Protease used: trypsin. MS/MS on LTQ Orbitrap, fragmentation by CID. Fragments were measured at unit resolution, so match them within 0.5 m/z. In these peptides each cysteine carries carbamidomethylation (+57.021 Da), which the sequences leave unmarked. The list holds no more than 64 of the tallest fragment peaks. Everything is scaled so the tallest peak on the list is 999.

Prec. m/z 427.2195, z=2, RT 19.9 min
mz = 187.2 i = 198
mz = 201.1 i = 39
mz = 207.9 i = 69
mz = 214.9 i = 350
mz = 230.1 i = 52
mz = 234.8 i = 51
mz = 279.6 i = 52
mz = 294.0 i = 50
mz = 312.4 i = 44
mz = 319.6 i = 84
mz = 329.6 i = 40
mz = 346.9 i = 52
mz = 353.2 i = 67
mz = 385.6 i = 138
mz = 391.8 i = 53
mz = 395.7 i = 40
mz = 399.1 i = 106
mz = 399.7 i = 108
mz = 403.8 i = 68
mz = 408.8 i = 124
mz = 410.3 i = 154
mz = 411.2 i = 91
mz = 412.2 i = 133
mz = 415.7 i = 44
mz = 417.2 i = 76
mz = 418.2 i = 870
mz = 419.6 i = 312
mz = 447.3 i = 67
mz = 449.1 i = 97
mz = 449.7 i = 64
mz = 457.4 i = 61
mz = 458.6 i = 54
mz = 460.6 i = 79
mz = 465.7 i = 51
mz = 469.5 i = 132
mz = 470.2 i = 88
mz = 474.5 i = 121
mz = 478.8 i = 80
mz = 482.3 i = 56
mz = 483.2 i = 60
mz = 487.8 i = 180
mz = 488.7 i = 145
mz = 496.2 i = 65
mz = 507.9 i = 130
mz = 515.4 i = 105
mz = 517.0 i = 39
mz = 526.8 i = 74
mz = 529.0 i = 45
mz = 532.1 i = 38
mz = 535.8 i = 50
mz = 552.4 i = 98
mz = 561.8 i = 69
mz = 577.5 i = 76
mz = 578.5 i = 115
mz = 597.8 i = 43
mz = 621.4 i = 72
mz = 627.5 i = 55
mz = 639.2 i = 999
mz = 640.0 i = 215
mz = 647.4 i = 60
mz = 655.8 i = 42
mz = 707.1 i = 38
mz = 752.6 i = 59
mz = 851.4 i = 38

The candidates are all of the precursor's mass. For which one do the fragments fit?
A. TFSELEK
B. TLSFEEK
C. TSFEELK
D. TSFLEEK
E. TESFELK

Option B.

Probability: 95%
Ion assignments: [(639.2, "y5"), (214.9, "b2"), (449.1, "b4"), (707.1, "b6"), (187.2, "a2"), (418.2, "precursor-H2O^2+"), (640.0, "y5 13C")]